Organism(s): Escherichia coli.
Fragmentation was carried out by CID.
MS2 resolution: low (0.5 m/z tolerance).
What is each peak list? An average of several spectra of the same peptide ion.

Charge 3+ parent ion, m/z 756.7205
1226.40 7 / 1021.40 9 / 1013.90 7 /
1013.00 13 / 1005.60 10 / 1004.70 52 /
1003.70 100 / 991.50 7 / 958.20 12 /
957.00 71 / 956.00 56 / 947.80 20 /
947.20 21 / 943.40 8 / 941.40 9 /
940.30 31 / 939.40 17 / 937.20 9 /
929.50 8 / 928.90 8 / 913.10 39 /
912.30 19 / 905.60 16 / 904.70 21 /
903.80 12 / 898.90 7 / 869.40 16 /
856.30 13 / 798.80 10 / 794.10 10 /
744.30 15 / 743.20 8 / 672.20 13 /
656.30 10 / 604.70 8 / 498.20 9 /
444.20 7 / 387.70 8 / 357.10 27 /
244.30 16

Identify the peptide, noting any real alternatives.
- LISAM(+15.99)DFYPTALDAADISIPK: almost certain, 99%

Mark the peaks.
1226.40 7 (b11) / 1021.40 9 (y19^2) / 1013.90 7 (?) /
1013.00 13 (b19^2) / 1005.60 10 (?) / 1004.70 52 (?) /
1003.70 100 (b19-H2O^2) / 991.50 7 (?) / 958.20 12 (?) /
957.00 71 (?) / 956.00 56 (b18^2) / 947.80 20 (?) /
947.20 21 (b18-H2O^2) / 943.40 8 (?) / 941.40 9 (?) /
940.30 31 (?) / 939.40 17 (b8-H2O) / 937.20 9 (?) /
929.50 8 (y9) / 928.90 8 (?) / 913.10 39 (b17^2) /
912.30 19 (y9-NH3) / 905.60 16 (?) / 904.70 21 (?) /
903.80 12 (b17-H2O^2) / 898.90 7 (?) / 869.40 16 (y16^2) /
856.30 13 (b16^2) / 798.80 10 (b15^2) / 794.10 10 (b7) /
744.30 15 (?) / 743.20 8 (y7) / 672.20 13 (y6) /
656.30 10 (y13^2) / 604.70 8 (b11-H2O^2) / 498.20 9 (?) /
444.20 7 (y4) / 387.70 8 (?) / 357.10 27 (y3) /
244.30 16 (?)

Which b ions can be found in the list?
b7, b11, b15, b16, b17, b18 and b19.

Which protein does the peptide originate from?
Uncharacterized sulfatase YdeN (ydeN, P77318), residues 392 to 412.

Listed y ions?
y3, y4, y6, y7, y9, y13, y16 and y19.

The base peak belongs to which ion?
At m/z 1003.70 the ion is b19-H2O^2, which denotes the first 19 residues (LISAMDFYPTALDAADISI), charge 2+ after loss of water.